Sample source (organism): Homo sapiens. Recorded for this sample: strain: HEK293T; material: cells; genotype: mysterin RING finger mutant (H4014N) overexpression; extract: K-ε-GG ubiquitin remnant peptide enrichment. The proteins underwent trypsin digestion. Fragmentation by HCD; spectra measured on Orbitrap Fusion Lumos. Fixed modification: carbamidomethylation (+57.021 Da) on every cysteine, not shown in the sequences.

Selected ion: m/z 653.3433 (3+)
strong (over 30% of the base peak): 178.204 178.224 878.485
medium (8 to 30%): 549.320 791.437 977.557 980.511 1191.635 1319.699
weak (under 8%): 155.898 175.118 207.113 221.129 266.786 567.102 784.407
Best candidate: GVSFTFGADVVSK[GG]FLNR
How sure: 99%
Elemental formula: C89H136N24O26
Precursor error: +1.2 ppm
Matched intensity: 38%
Bond coverage: 8 of 16
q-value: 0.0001
Organism: Homo sapiens
Labelled peaks: 175.118 [y1], 549.320 [y4], 784.407 [y13^2], 791.437 [y5], 878.485 [y6], 977.557 [y7], 1191.635 [y9], 1319.699 [y11]